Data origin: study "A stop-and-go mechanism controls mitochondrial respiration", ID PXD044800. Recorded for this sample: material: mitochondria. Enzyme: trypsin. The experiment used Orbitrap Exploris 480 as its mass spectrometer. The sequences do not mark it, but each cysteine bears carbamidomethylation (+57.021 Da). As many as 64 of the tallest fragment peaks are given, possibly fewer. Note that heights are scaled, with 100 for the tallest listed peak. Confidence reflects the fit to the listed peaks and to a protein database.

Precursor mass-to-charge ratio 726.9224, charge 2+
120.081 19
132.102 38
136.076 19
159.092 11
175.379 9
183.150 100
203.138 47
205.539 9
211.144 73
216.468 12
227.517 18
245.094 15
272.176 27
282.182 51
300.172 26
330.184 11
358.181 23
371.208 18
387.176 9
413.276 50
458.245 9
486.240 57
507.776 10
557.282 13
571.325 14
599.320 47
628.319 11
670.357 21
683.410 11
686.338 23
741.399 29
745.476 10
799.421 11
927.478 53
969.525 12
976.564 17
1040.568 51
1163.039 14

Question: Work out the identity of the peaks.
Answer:
132.102	y1
203.138	y2
413.276	y4
300.172	b2
371.208	b3
686.338	b6
799.421	b7
927.478	b8
1040.568	b9
976.564	b9-CH4SO
272.176	a2
282.182	int PIA
358.181	int PM[+15.9949]L
486.240	int PM[+15.9949]LQ
599.320	int PM[+15.9949]LQI
159.092	Imm-W

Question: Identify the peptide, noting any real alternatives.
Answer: WLAAPM[+15.9949]LQIPIAL
ID confidence: strong, 85%
Other possibilities: another sequence or form - very weak, 15%

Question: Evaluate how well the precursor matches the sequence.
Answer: The calculated m/z is 726.9178, so the error is +6.3 ppm.

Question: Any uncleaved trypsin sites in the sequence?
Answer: Missed cleavages: none.